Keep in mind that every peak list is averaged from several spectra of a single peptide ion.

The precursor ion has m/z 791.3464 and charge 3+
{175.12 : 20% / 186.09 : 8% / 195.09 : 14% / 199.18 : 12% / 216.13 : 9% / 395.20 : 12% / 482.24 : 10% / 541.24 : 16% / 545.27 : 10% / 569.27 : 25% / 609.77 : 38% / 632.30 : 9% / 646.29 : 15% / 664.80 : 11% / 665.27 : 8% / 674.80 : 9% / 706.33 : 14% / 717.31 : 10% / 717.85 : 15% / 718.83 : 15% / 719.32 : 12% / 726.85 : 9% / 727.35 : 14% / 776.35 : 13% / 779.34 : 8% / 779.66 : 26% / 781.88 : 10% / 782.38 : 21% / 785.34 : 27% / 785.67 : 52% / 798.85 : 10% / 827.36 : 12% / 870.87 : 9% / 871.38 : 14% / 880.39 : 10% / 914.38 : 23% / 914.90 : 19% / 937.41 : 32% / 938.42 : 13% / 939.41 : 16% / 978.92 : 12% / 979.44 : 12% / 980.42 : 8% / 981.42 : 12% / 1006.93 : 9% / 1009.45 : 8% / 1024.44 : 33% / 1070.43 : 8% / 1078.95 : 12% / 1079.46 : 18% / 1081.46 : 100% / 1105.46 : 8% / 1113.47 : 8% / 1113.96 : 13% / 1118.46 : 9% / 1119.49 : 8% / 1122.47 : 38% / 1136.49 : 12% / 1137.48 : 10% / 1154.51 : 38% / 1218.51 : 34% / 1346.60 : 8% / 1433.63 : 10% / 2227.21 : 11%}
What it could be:
1) KSGSGQSSGYSQHGSGSSHSSGYR, probability 0.99
PTMs: none
Formula: C94H142N34O39
Cleavages seen: 19 of 23
Protein match: Hornerin (HRNR, Q86YZ3)
Residues: 704-727
Protein's organism: Homo sapiens
Residues whose order the peaks leave open: G3-S4, G5-Q6, G22-Y23
What each peak is: 175.12 = y_1, 186.09 = internal GQ, 195.09 = internal HG, 216.13 = b_2, 395.20 = y_3, 482.24 = y_4, 541.24 = y_11++, 545.27 = b_6, 569.27 = y_5, 609.77 = y_12++, 632.30 = b_7, 646.29 = b_13++, 664.80 = y_13-H2O++, 665.27 = y_13-NH3++, 674.80 = b_14++, 706.33 = y_6, 717.31 = y_14++, 719.32 = b_8, 776.35 = b_9, 785.34 = prec-H2O+++, 785.67 = prec-NH3+++, 798.85 = y_15++, 827.36 = y_16++, 870.87 = y_17++, 871.38 = y_17++ isotope, 880.39 = y_8, 914.38 = y_18++, 914.90 = y_18++ isotope, 937.41 = y_9, 938.42 = y_9 isotope, 939.41 = b_10, 980.42 = b_21-H2O++, 1006.93 = y_20++, 1024.44 = y_10, 1070.43 = y_22-NH3++, 1078.95 = y_22++, 1079.46 = y_22++ isotope, 1081.46 = y_11, 1113.47 = y_23-H2O++, 1113.96 = y_23-NH3++, 1122.47 = y_23++, 1136.49 = b_12-H2O, 1137.48 = b_12-NH3, 1154.51 = b_12, 1218.51 = y_12, 1346.60 = y_13, 1433.63 = y_14

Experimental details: The sample material stems from Homo sapiens. Precursor fragmentation: HCD.